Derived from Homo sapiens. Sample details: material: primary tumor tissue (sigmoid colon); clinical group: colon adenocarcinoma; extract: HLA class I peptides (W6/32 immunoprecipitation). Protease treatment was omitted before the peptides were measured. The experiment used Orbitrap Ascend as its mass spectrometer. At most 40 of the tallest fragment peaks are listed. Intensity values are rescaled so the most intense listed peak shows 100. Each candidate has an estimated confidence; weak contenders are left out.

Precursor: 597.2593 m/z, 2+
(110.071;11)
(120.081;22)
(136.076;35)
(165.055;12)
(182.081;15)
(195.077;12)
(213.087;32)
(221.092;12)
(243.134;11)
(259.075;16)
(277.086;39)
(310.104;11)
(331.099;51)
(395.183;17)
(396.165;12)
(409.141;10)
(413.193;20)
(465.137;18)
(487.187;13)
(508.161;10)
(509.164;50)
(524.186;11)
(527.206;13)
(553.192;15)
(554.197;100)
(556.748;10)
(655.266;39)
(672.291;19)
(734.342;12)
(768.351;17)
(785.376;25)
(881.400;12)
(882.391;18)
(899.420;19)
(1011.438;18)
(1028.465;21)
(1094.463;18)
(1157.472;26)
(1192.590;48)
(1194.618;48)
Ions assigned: 409.141 [y3 +NEM[Oxidation]] | 413.193 [b3 +QFH] | 672.291 [b5 +MQ] | 785.376 [b6 +L] | 899.420 [b7 +N] | 1028.465 [b8 +E] | 277.086 [y2-18] | 395.183 [b3-18] | 396.165 [b3-17] | 527.206 [b4-17] | 655.266 [b5-17] | 768.351 [b6-17] | 881.400 [b7-18] | 882.391 [b7-17] | 1011.438 [b8-17] | 110.071 [imm. H] | 120.081 [imm. F]
Peptide: QFHMQLNEM[Oxidation]
Assignment confidence: confident
PTMs: oxidation on M9
Molecular formula: C50H76N14O16S2
Bond coverage: 5 of 8
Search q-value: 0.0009
Protein match: Protein NEDD1 (NEDD1, Q8NHV4)
Protein positions: 621-629
Precursor neutral mass: 1192.504 Da
Order taken from the database: Q1-H3, M4-Q5